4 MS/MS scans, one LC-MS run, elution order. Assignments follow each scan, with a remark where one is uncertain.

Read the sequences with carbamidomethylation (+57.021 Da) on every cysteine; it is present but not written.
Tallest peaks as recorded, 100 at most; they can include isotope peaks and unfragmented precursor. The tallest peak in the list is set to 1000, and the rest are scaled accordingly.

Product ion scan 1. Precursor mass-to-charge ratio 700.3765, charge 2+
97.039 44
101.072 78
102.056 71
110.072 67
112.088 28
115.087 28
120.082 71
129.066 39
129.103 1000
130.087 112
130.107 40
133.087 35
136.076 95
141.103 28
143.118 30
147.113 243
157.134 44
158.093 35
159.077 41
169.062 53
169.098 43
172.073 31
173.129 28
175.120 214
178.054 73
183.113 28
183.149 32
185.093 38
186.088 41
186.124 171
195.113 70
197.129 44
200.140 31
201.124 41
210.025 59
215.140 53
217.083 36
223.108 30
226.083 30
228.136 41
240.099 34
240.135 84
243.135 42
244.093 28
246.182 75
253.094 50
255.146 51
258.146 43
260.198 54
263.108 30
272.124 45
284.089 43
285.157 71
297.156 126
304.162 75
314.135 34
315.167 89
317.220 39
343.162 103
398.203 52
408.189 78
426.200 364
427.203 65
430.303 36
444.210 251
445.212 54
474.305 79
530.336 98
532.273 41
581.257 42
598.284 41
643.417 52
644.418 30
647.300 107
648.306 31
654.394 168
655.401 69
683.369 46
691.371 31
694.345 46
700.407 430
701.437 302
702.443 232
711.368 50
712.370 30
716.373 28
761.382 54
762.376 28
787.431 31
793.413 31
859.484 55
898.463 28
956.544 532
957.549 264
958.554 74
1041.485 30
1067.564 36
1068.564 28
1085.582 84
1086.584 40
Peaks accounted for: 102.056 (a1), 129.103 (y1-H2O), 130.087 (y1-NH3), 130.107 (y1-H2O 13C), 147.113 (y1), 159.077 (a2), 169.062 (b2-H2O), 246.182 (y2), 285.157 (internal IGN), 297.156 (b3-H2O), 314.135 (internal EPS), 315.167 (b3), 426.200 (b4-H2O), 427.203 (b4-H2O 13C), 444.210 (b4), 445.212 (b4 13C), 530.336 (y5), 598.284 (internal PSEIGN), 643.417 (y6), 644.418 (y6 13C), 691.371 (prec-H2O++), 859.484 (y8), 956.544 (y9), 957.549 (y9 13C), 958.554 (y9 13C2), 1041.485 (b10), 1085.582 (y10), 1086.584 (y10 13C)
Possible sequences:
#1 EGKEPSEIGNLVK [0.99]

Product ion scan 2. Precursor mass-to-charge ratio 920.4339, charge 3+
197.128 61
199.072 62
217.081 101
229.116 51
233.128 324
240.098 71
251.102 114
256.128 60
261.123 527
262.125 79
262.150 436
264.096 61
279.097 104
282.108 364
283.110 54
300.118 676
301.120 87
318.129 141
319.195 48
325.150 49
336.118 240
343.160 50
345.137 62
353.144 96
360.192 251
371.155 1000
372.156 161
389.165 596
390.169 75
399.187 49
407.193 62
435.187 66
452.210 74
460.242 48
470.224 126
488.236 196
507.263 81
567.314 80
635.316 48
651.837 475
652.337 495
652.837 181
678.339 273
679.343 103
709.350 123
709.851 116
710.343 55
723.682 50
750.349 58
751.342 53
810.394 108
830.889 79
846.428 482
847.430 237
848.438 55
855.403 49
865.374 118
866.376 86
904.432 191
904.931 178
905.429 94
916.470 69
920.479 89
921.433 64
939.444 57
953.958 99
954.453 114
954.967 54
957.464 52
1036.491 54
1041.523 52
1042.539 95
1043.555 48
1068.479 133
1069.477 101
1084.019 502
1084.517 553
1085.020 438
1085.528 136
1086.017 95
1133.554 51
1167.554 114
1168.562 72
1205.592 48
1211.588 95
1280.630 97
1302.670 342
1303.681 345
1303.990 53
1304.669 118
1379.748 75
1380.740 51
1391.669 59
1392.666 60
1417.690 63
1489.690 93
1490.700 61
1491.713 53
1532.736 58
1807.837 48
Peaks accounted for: -
Possible sequences: none found

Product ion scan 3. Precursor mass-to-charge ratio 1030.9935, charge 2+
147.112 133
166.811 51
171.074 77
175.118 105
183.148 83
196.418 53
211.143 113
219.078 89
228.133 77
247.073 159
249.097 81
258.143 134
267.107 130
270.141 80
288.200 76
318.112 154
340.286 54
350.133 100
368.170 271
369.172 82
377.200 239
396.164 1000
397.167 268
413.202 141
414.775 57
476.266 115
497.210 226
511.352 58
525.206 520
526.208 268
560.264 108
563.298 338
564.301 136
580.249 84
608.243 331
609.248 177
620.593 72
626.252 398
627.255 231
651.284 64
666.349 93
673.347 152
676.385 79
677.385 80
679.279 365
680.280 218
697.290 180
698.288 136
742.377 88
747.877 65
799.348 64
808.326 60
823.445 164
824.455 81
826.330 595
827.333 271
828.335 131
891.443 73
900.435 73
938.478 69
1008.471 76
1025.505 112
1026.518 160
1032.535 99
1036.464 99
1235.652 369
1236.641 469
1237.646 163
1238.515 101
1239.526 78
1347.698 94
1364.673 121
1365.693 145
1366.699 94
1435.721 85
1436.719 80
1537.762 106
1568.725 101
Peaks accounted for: 147.112 (y1), 183.148 (internal PI-CO), 211.143 (internal PI), 249.097 (internal HE-H2O), 258.143 (y2-H2O), 267.107 (internal HE), 350.133 (internal SDF), 368.170 (a3), 369.172 (a3 13C), 377.200 (y3), 396.164 (b3), 397.167 (b3 13C), 413.202 (internal PISD), 476.266 (y4), 497.210 (a4), 525.206 (b4), 526.208 (b4 13C), 560.264 (internal PISDF), 563.298 (y5), 564.301 (y5 13C), 608.243 (b5-H2O), 609.248 (b5-H2O 13C), 626.252 (b5), 627.255 (b5 13C), 673.347 (internal PISDFL), 676.385 (y6), 679.279 (b6-H2O), 680.280 (b6-H2O 13C), 697.290 (b6), 698.288 (b6 13C), 808.326 (b7-H2O), 823.445 (y7), 824.455 (y7 13C), 826.330 (b7), 827.333 (b7 13C), 828.335 (b7 13C2), 938.478 (y8), 1008.471 (y9-NH3), 1025.505 (y9), 1036.464 (b9), 1235.652 (y11), 1238.515 (b11), 1239.526 (b11 13C), 1364.673 (y12), 1435.721 (y13), 1436.719 (y13 13C)
Possible sequences:
#1 (-17.03)-QFHETAEPISDFLSVTEK [0.99]

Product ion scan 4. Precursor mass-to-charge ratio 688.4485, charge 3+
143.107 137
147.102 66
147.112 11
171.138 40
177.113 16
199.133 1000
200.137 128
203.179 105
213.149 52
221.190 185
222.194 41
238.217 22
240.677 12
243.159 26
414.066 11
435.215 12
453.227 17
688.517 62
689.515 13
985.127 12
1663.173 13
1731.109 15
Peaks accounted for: -
Possible sequences: unassigned

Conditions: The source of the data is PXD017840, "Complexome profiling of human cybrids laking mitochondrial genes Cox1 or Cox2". Sample from Homo sapiens. Experimental condition: run type: fraction series; strain: 143B osteosarcoma-derived cybrid; genotype: lacking mitochondrial MT-CO2 (Cox2); extract: blue-native gel slice, in-gel tryptic digest; fraction: 36. Protease for the digest: trypsin. MS/MS on Q Exactive, fragmentation by HCD.